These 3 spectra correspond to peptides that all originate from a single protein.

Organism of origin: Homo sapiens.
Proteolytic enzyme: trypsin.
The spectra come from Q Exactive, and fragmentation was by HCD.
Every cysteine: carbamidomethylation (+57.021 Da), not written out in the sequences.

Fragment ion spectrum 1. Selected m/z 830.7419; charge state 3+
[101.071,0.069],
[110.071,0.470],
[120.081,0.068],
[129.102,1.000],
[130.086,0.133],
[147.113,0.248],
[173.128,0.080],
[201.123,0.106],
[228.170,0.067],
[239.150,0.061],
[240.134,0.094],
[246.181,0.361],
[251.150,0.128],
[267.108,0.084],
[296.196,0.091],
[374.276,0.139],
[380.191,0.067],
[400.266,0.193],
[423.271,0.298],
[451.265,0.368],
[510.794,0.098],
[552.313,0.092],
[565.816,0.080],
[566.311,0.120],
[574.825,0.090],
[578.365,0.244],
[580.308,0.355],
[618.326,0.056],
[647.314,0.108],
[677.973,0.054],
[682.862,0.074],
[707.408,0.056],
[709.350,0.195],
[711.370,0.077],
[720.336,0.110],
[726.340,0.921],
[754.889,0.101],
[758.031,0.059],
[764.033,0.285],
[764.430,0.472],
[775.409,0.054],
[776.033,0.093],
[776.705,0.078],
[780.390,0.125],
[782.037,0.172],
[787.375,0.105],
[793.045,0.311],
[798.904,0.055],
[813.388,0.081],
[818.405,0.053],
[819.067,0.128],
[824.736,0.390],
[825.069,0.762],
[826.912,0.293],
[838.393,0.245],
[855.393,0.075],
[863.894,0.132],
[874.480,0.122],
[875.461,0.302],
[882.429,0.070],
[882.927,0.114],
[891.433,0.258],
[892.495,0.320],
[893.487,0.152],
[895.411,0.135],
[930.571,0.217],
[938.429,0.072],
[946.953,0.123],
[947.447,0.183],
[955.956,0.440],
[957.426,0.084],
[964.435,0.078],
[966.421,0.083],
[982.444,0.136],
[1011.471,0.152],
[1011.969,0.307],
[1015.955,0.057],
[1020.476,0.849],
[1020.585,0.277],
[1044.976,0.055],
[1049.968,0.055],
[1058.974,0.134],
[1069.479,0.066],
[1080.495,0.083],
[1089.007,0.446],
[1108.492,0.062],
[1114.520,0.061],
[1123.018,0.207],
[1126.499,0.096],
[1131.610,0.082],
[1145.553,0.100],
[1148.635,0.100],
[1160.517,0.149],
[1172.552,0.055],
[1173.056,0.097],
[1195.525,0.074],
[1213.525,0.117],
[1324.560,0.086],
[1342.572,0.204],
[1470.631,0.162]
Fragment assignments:
- y1, 147.113
- y2, 246.181
- y3, 374.276
- y5, 578.365
- y6, 707.408
- y7, 764.430
- y8, 892.495
- y9, 1020.585
- y9(2+), 510.794
- y10, 1148.635
- y10(2+), 574.825
- y12(2+), 682.862
- y13(2+), 711.370
- y14(2+), 754.889
- y16(2+), 826.912
- y17(2+), 891.433
- y18(2+), 955.956
- y19(2+), 1020.476
- y20(2+), 1089.007
- y20(3+), 726.340
- y21(2+), 1145.553
- y21(3+), 764.033
- y22(3+), 793.045
- b2, 201.123
- b4, 451.265
- b5, 580.308
- b6, 709.350
- b7, 838.393
- b8, 895.411
- b9, 982.444
- b10, 1069.479
- b11, 1126.499
- b12, 1213.525
- b13, 1342.572
- b14, 1470.631
- b16(2+), 863.894
- b20(2+), 1058.974
- b21(2+), 1123.018
- b22(2+), 1172.552
- y1-H2O, 129.102
- y1-NH3, 130.086
- y2-H2O, 228.170
- y8-H2O, 874.480
- y8-NH3, 875.461
- y10-NH3, 1131.610
- y10-H2O(2+), 565.816
- y10-NH3(2+), 566.311
- y16-NH3(2+), 818.405
- y17-H2O(2+), 882.429
- y17-NH3(2+), 882.927
- y18-H2O(2+), 946.953
- y18-NH3(2+), 947.447
- y19-H2O(2+), 1011.471
- y19-NH3(2+), 1011.969
- y20-NH3(2+), 1080.495
- b3-H2O, 296.196
- b9-H2O, 964.435
- b11-H2O, 1108.492
- b12-H2O, 1195.525
- b13-H2O, 1324.560
- b20-H2O(2+), 1049.968
- a2, 173.128
- a4, 423.271
- a5, 552.313
- prec-H2O(3+), 824.736
- prec-NH3(3+), 825.069
- LH internal, 251.150
- HE internal, 267.108
- LHE internal, 380.191
- imm Q, 101.071
- imm H, 110.071
- imm F, 120.081
- b22(2+) M+1, 1173.056
Candidate sequences:
1. LSLHEEEGSSGSEQKQGEGFKVK (99%)

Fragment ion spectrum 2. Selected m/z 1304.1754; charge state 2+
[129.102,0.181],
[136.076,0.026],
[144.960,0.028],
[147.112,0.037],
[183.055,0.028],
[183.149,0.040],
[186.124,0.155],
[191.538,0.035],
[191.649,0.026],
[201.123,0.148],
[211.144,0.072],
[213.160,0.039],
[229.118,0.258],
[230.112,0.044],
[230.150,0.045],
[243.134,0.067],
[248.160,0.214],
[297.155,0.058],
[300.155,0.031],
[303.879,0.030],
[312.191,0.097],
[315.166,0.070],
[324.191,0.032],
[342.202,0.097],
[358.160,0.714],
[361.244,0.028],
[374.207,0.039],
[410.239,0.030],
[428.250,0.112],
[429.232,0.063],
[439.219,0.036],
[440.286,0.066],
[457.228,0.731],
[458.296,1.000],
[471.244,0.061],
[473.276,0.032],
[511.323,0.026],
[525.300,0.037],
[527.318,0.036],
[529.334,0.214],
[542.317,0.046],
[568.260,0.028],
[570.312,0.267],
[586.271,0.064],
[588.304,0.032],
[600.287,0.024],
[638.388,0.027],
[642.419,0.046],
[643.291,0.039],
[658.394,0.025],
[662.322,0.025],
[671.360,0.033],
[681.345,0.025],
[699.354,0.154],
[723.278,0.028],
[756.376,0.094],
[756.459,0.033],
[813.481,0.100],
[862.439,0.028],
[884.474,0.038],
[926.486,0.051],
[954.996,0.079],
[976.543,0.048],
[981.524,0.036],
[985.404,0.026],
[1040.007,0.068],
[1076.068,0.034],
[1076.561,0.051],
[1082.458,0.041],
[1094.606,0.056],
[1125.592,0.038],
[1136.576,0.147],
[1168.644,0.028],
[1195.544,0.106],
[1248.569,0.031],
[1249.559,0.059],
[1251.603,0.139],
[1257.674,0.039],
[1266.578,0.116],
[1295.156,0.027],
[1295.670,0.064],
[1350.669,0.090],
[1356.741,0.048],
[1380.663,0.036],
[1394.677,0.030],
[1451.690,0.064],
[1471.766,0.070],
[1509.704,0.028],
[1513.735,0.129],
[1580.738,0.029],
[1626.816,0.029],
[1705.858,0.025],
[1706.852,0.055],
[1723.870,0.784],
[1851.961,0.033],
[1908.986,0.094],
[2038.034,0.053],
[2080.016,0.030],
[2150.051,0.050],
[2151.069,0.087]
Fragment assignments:
- y1, 147.112
- y2, 248.160
- y3, 361.244
- y4, 458.296
- y5, 529.334
- y6, 642.419
- y7, 756.459
- y8, 813.481
- y9, 976.543
- y10, 1136.576
- y11, 1251.603
- y12, 1350.669
- y13, 1513.735
- y14, 1626.816
- y15, 1723.870
- y15(2+), 862.439
- y16, 1851.961
- y16(2+), 926.486
- y17, 1908.986
- y17(2+), 954.996
- y18, 2038.034
- y19(2+), 1076.068
- y20(2+), 1125.592
- b2, 229.118
- b3, 358.160
- b4, 457.228
- b5, 570.312
- b6, 699.354
- b7, 756.376
- b8, 884.474
- b9, 981.524
- b10, 1094.606
- b11, 1257.674
- b12, 1356.741
- b13, 1471.766
- b18(2+), 1040.007
- b19, 2150.051
- y1-H2O, 129.102
- y2-H2O, 230.150
- y4-H2O, 440.286
- y5-H2O, 511.323
- y15-H2O, 1705.858
- y15-NH3, 1706.852
- b4-H2O, 439.219
- b6-H2O, 681.345
- a2, 201.123
- a4, 429.232
- a5, 542.317
- a6, 671.360
- prec-H2O(2+), 1295.156
- PI-CO internal, 183.149
- GK internal, 186.124
- PI internal, 211.144
- VL internal, 213.160
- IE internal, 243.134
- EGK-H2O internal, 297.155
- LEG internal, 300.155
- PLT internal, 312.191
- EGK internal, 315.166
- IEV-H2O internal, 324.191
- IEV internal, 342.202
- PIY internal, 374.207
- LEGK internal, 428.250
- EVLE internal, 471.244
- PIYV internal, 473.276
- PIYVD internal, 588.304
- imm Y, 136.076
- y19(2+) M+1, 1076.561
- b19 M+1, 2151.069
Candidate sequences:
1. DIEVLEGKPIYVDCYGNLAPLTK (99%)

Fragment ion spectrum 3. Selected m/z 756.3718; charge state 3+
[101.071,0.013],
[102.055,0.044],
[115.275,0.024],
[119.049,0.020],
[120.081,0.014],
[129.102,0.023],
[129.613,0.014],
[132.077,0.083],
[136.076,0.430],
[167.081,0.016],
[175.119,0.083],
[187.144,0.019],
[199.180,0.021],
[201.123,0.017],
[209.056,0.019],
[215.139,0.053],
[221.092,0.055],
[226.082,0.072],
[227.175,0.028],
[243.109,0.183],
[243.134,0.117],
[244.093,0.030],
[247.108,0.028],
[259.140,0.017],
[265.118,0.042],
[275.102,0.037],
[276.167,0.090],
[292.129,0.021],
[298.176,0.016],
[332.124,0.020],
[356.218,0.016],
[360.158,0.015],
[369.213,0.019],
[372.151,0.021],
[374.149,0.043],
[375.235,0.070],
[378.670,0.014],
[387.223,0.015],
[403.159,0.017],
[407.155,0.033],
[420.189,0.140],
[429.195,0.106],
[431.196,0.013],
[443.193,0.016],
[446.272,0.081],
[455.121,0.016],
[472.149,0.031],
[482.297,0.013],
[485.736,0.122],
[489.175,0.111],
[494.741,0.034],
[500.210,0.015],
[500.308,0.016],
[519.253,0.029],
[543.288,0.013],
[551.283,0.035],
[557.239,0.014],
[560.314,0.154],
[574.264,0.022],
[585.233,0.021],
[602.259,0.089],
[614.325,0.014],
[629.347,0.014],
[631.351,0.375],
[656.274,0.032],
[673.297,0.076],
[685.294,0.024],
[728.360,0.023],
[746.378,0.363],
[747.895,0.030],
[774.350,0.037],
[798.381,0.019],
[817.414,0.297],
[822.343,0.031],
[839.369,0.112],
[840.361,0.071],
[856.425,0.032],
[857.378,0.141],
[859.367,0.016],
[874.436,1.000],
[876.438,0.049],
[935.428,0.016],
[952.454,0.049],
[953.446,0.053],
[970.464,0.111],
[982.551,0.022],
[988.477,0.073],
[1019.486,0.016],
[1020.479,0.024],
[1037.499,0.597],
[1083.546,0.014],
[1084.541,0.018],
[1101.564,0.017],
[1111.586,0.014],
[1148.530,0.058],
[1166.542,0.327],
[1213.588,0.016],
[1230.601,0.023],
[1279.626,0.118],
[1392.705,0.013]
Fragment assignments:
- y1, 175.119
- y2, 276.167
- y3, 375.235
- y4, 446.272
- y5, 560.314
- y6, 631.351
- y7, 746.378
- y8, 817.414
- y9, 874.436
- y10, 1037.499
- y10(2+), 519.253
- y11, 1166.542
- y12, 1279.626
- y13, 1392.705
- b2, 243.109
- b3, 374.149
- b4, 489.175
- b5, 602.259
- b6, 673.297
- b7, 774.350
- b9, 988.477
- b10, 1101.564
- b11, 1230.601
- y2-NH3, 259.140
- y5-NH3, 543.288
- y6-NH3, 614.325
- y9-H2O, 856.425
- y10-H2O, 1019.486
- y10-NH3, 1020.479
- y11-H2O, 1148.530
- b2-NH3, 226.082
- b4-NH3, 472.149
- b5-NH3, 585.233
- b6-NH3, 656.274
- b8-H2O, 857.378
- b9-H2O, 970.464
- b10-H2O, 1083.546
- b10-NH3, 1084.541
- a5, 574.264
- TL-CO internal, 187.144
- LL-CO internal, 199.180
- VT internal, 201.123
- TL internal, 215.139
- YG internal, 221.092
- LL internal, 227.175
- LE internal, 243.134
- GAD internal, 244.093
- YGA internal, 292.129
- LLE internal, 356.218
- MDI internal, 360.158
- ADAN internal, 372.151
- IATT internal, 387.223
- YGAD internal, 407.155
- MDIA internal, 431.196
- imm Q, 101.071
- imm E, 102.055
- imm Y, 136.076
Candidate sequences:
1. NQMDIATTLLEYGADANAVTR (99%)

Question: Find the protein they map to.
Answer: Ankyrin-3 (ANK3, Q12955).